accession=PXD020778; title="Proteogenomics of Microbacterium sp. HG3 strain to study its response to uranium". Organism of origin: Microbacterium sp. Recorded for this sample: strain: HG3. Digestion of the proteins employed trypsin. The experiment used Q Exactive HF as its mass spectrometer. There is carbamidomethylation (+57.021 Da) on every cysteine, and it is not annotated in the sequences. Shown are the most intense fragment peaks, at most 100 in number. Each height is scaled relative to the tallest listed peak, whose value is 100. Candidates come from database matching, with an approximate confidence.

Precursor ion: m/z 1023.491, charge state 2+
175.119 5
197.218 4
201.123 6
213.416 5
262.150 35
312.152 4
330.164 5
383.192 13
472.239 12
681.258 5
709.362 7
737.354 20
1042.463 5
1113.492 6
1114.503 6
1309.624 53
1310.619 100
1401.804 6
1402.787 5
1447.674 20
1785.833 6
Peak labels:
y1 +R	175.119
y2 +S	262.150
y6	681.258
y9 +TLF	1042.463
y10 +A	1113.492
y12 +PV	1309.624
b3 +DLT	330.164
b5 +AA	472.239
b7 +QH	737.354
b3-18	312.152
b4-18	383.192
a2	201.123
a7	709.362
y10+i	1114.503
Best hit: DLTAAQHPVATLFGCSDSR
Reliability: 90%
Modifications: only the fixed ones
Elemental formula: C86H136N26O30S
Backbone bonds with an ion: 8 of 18
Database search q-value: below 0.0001
Observed mass: 2044.967 Da